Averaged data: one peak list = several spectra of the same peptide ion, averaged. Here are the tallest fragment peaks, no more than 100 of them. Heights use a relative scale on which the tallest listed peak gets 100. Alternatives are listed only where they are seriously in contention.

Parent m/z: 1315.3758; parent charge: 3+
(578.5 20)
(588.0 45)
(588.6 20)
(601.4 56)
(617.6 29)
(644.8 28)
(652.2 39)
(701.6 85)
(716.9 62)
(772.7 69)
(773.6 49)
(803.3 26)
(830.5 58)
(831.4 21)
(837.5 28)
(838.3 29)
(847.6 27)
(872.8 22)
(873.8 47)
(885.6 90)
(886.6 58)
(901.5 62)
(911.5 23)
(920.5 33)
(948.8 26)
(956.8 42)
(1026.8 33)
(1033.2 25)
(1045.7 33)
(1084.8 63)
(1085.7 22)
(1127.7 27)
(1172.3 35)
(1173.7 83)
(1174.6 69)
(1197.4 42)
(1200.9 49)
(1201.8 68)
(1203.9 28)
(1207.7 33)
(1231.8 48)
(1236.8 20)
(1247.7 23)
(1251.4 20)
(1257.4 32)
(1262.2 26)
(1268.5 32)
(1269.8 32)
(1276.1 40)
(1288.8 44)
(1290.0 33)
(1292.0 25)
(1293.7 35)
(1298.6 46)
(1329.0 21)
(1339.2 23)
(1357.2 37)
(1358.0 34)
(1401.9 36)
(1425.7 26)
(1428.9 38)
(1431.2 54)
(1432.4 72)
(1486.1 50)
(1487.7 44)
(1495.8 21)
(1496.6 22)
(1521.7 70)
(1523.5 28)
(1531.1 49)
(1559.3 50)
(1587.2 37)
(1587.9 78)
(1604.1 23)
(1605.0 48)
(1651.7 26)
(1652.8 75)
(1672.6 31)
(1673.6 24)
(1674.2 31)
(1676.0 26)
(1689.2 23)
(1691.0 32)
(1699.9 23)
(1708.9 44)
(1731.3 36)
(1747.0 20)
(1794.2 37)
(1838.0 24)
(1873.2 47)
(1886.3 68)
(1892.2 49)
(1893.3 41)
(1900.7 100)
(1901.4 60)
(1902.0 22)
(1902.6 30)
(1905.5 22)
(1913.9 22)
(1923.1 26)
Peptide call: [iTRAQ4plex]-LK[iTRAQ4plex]LELAQFAELEAFSQFSSDLDK[iTRAQ4plex]ATQNQLAR
Conf.: almost certain, 99%
Other contenders: n/a
Modified residues: an iTRAQ 4-plex tag on the N-terminus, an iTRAQ 4-plex tag on K2 and an iTRAQ 4-plex tag on K23
Molecular formula: C168[13C]9H283N44[15N]3O54
Source protein: ATP synthase subunit alpha, chloroplastic (atpA, P56757)
Order taken from the database: L1-L3, A13-F14, S15-Q16, S19-D20, T25-Q26, N27-R31
Fragment assignments:
601.4 y5
652.2 b9^2
772.7 b4
830.5 y7
831.4 y7 iso1
837.5 b12^2
885.6 b5
886.6 b5 iso1
901.5 y8
956.8 b6
1084.8 b7
1085.7 b7 iso1
1173.7 y9
1174.6 y9 iso1
1200.9 y20^2
1203.9 a8
1231.8 b8
1257.4 y21^2
1288.8 y10
1329.0 b21^2
1357.2 y23^2
1401.9 y11
1431.2 y24^2
1587.2 y27^2
1604.1 y13
1651.7 y28^2
1672.6 b26^2
1674.2 b12
1691.0 y14
1838.0 y15
1892.2 b14
1893.3 b14 iso1

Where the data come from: Organism of origin: Arabidopsis thaliana. The spectra were recorded with CID fragmentation. Expect fragment mass errors of up to 0.5 m/z.